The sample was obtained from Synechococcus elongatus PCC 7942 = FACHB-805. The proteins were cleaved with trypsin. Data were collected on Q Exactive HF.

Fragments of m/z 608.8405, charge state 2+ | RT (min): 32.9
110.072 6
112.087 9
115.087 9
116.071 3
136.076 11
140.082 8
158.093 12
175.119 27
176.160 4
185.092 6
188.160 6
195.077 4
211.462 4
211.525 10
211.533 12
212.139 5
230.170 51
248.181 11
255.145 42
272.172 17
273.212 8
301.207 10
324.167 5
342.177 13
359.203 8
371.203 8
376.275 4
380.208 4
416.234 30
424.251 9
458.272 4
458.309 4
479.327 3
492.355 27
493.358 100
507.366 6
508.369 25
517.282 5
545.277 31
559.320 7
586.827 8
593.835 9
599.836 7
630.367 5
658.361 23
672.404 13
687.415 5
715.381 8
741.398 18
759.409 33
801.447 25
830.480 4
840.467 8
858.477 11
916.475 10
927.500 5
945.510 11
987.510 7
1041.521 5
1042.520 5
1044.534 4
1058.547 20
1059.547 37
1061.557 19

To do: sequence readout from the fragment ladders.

Precursor m/z 608.8405 at 2+ works out to 1215.666 Da neutral mass.

y series, C-terminal residue first, counted from water plus a proton (19.018):
y1 175.119: +156.101 = R
y2 272.172: +97.053 = P
y3 359.203: +87.031 = S
y4 458.272: +99.069 = V
y5 559.320: +101.048 = T
y6 672.404: +113.084 = L/I
y7 801.447: +129.043 = E
y8 916.475: +115.028 = D
From the last y ion to the intact peptide (MH+): 300.20 = A with the terminal +229.16

b ladder from the N-terminus, baseline proton = 1.007:
b1 301.207: +300.200 = A with the terminal +229.16
b2 416.234: +115.027 = D
b3 545.277: +129.043 = E
b4 658.361: +113.084 = L/I
b5 759.409: +101.048 = T
b6 858.477: +99.068 = V
b7 945.510: +87.033 = S
Difference between MH+ less water and the last b ion: 253.15 = perhaps P + R (order unknown)

For the matched peptide, [TMT6plex]-ADEITVSPR, the calculated mass is 1215.666 Da. The masses do not tell L from I, so that choice is not read from the ladders.

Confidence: high, 99%
Assignments: {"R-NH3 immonium": 112.087, "y1-NH3": 158.093, "y1": 175.119, "internal-SP": 185.092, "intact tag": 230.170, "y2-NH3": 255.145, "y2": 272.172, "a1": 273.212, "b1": 301.207, "y3-NH3": 342.177, "y3": 359.203, "b2": 416.234, "y4": 458.272, "a3": 517.282, "b3": 545.277, "y5": 559.320, "precursor-H2O++": 599.836, "a4": 630.367, "b4": 658.361, "y6": 672.404, "b5-H2O": 741.398, "b5": 759.409, "y7": 801.447, "a6": 830.480, "b6-H2O": 840.467, "b6": 858.477, "y8": 916.475, "b7-H2O": 927.500, "b7": 945.510}